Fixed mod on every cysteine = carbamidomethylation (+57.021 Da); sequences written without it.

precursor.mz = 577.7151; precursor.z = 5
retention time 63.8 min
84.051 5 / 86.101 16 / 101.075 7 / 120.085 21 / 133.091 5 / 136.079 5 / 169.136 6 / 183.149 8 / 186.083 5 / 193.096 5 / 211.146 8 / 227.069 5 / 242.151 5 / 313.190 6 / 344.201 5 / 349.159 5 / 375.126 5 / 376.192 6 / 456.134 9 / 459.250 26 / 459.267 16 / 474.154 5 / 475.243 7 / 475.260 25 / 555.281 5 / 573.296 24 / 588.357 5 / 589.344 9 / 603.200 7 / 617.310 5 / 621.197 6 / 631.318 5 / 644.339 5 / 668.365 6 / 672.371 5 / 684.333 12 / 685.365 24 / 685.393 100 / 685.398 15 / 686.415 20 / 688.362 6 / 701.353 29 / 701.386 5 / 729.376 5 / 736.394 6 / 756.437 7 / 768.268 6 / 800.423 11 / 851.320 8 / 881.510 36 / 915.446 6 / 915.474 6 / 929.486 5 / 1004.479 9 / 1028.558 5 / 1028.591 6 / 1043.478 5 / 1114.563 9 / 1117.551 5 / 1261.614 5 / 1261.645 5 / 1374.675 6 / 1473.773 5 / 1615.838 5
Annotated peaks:
ion	m/z
y3	376.19
y4	475.26
y5	588.36
y6	685.40
y8	881.51
y9	1028.59
b12	1114.56
b13	1261.61
b13++	631.32
b15	1473.77
b17	1615.84
y6-NH3	668.37
Candidate sequences:
1. GSIGSMGKPIEGFLVAAIQFPVPIVNSR (probable, 90%)
Share of listed intensity explained: 19%; From protein: Formamidase (amiF, O25836); Residues: 2-29; Organism: Helicobacter pylori

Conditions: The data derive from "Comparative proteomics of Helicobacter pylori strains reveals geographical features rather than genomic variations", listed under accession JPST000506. The sample: organism: Helicobacter pylori. Enzyme used for proteolysis: trypsin.